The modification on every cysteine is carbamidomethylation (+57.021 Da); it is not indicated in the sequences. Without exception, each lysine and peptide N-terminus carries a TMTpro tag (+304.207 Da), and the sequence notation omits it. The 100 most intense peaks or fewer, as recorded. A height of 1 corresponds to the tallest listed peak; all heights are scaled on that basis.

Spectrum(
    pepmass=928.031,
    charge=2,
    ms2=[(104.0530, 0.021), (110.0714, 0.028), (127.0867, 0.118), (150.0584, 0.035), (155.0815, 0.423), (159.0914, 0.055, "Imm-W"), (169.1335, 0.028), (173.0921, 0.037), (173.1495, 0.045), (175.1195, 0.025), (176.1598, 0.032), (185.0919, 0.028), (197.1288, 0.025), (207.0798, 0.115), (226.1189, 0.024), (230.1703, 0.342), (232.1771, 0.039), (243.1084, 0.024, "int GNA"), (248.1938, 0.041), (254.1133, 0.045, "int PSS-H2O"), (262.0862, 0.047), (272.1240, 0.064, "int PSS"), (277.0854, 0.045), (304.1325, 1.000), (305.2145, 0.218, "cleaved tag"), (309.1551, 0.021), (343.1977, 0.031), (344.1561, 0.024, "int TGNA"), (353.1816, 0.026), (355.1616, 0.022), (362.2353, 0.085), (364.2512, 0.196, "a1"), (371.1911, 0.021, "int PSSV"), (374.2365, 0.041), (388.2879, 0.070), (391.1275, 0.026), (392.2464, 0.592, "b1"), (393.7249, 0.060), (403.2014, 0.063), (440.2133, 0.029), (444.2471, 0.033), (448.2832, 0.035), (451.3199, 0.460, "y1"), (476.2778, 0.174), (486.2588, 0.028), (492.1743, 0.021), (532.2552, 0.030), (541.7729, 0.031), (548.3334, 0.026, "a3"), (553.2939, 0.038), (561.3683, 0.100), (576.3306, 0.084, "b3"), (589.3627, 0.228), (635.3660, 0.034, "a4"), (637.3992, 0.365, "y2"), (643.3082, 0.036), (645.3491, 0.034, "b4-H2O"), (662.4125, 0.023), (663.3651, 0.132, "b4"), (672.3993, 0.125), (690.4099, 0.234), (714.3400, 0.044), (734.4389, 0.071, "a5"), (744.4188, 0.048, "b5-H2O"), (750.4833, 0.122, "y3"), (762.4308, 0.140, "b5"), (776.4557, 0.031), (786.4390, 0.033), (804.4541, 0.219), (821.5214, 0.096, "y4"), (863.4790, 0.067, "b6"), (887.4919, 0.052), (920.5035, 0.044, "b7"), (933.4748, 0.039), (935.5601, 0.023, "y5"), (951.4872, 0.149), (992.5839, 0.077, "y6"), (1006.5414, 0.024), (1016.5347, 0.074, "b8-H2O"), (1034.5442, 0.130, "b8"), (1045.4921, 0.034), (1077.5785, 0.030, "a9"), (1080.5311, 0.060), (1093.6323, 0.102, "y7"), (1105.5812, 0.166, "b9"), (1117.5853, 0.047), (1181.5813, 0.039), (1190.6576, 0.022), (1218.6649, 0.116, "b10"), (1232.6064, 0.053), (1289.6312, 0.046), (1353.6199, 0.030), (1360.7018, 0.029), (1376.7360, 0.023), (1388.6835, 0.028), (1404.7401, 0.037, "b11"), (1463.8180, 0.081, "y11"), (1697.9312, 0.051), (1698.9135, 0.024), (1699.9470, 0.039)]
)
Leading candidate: SPSSVTGNALWK - 0.99
Modifications: only the fixed ones
Theoretical neutral mass: 1854.0496 Da
Bond coverage: 10 of 11
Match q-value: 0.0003
Source protein: Telomeric repeat-binding factor 2-interacting protein 1 (TERF2IP, Q9NYB0)
Protein positions: 154-165
Organism: Homo sapiens
Observed mass: 1854.047 Da
Order taken from the database: P2-S3

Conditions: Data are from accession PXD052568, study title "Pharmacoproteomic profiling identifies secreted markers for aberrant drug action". The sample was sourced from Homo sapiens. The study profiled the effects of 46 drugs and 8 tool compounds with different levels of liver-injury concern on the secretome of HepaRG hepatocyte-like cells, using TMT-based proteomics. Intracellular thermal proteome profiling was used to link dysregulated mechanisms to extracellular markers. Conditions of this sample: strain: HepaRG. Digestion was done with trypsin.